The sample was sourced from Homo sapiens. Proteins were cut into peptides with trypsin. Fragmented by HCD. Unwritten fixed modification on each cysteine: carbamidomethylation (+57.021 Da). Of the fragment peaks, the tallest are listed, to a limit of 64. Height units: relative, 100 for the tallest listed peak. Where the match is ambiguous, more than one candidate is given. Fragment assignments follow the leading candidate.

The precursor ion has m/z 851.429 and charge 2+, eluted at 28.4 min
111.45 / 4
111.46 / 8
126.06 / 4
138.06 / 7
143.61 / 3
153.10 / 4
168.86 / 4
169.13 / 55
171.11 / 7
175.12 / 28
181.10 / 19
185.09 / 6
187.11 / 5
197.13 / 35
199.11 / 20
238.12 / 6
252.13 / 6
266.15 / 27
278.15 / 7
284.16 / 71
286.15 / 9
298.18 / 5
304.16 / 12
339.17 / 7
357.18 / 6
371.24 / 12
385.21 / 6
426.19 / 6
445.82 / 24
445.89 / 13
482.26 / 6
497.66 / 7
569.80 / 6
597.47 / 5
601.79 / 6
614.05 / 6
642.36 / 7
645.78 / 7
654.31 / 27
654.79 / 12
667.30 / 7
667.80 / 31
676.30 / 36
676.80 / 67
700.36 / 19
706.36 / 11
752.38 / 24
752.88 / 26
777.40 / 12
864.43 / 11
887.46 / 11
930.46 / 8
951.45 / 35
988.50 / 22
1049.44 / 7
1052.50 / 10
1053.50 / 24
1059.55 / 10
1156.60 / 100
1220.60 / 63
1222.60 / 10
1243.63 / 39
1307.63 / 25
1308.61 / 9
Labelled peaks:
- 175.12: y1
- 371.24: y3
- 706.36: y6
- 777.40: y7
- 864.43: y8
- 951.45: y9
- 1052.50: y10
- 1220.60: y12
- 1307.63: y13
- 654.31: y13(2+)
- 752.38: y15(2+)
- 199.11: b2
- 482.26: b5
- 642.36: y6-CH4SO
- 887.46: y9-CH4SO
- 988.50: y10-CH4SO
- 1156.60: y12-CH4SO
- 601.79: y12-H2O(2+)
- 1243.63: y13-CH4SO
- 181.10: b2-H2O
- 278.15: b3-H2O
- 171.11: a2
- 266.15: internal PVS-H2O
- 284.16: internal PVS
- 298.18: internal TPV
- 357.18: internal SPAT
- 385.21: internal TPVS
- 752.88: y15(2+) iso1
Candidate: PTPVSPATSSASTM[+15.9949]PVR
Reliability: 99%
Modifications: oxidation on M14
Elemental formula: C71H120N20O26S
Theoretical neutral mass: 1700.8403 Da
Share of listed intensity explained: 57%
Backbone bonds with an ion: 10 of 16
Source protein: Tumor necrosis factor receptor superfamily member 8 (TNFRSF8, P28908)
Protein positions: 179-195
Species: Homo sapiens